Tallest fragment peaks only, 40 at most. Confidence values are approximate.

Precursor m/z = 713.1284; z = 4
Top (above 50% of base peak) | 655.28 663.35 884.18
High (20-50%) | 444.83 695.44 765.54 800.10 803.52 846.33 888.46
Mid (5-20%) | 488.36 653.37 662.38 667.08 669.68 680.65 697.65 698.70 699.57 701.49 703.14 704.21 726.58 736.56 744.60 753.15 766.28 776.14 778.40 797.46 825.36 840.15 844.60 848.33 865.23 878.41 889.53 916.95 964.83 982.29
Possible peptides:
  TVLEIPKKYQVVISEFSPEDDKER | firm, 99%
Mods: none
Error: -0.5 ppm
Bonds covered: 10 of 23
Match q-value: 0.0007
Residues whose order the peaks leave open: T1-V2, L3-I5, K7-Q10, I13-S14, E15-F16, P18-E19, D20-R24
What each peak is:
884.18  y22(3+)
765.54  y19(3+)
444.83  y7(2+)
800.10  b14(2+)
888.46  y7
825.36  y14(2+)
653.37  b6
776.14  y13(2+)
662.38  y5
726.58  y12(2+)
488.36  y8(2+)

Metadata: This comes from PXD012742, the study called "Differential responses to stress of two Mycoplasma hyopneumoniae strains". Species in the dataset: Mesomycoplasma hyopneumoniae J and Mesomycoplasma hyopneumoniae 7448. The sample: strain: 7448; treatment: control (no stress). Digestion of the proteins employed trypsin. The instrument in this experiment was LTQ Orbitrap Elite; ions were fragmented by CID. Fragment masses are of low resolution, good to about 0.5 m/z.